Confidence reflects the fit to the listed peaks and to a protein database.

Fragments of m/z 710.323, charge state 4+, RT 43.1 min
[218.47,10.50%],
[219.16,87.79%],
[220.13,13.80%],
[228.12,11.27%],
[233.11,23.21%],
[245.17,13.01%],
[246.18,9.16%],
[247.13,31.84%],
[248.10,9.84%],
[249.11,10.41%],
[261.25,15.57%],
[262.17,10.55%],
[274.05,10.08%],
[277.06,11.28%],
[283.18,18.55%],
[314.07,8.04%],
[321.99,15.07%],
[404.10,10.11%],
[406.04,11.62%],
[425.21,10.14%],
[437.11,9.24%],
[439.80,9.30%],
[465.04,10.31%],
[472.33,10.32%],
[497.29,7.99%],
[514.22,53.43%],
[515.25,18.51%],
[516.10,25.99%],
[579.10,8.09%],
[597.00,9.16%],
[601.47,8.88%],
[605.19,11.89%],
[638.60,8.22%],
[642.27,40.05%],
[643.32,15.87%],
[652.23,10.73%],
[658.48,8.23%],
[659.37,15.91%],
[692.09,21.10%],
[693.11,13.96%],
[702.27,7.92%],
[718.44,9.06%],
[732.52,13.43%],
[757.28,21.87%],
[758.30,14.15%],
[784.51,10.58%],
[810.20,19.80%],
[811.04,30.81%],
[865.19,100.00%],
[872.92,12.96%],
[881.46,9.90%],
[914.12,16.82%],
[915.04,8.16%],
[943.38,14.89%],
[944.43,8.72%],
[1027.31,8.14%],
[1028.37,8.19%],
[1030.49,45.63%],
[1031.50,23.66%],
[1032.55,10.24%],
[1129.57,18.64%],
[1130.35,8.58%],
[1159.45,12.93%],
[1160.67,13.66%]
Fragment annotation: 219.16 a2; 514.22 y4; 1030.49 y8; 642.27 y5; 247.13 b2; 1031.50 y8 M+1; 757.28 y6; 1129.57 y9; 515.25 y4 M+1; 643.32 y5 M+1; 943.38 y7; 472.33 y7++; 944.43 y7 M+1; 497.29 y4-NH3
Best candidate: VFYGC(+57.02)DRYPDC(+57.02)EFVSWDKPIER (0.90)
Mods: carbamidomethylation on C5 and carbamidomethylation on C11
Theoretical neutral mass: 2837.2578 Da
Bond coverage: 7 of 21
From protein: DNA topoisomerase 1 (topA, P39814)
Stretches of unproven order: V1-F2, Y3-F13, P19-R22

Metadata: Organism of origin: Bacillus subtilis subsp. subtilis NCIB 3610 = ATCC 6051 = DSM 10. Experimental condition: strain: NCIB 3610; material: pellicle biofilm cells; time: 32 h. Enzyme used for proteolysis: trypsin. These are HCD spectra. Fragment masses are of low resolution, good to about 0.5 m/z.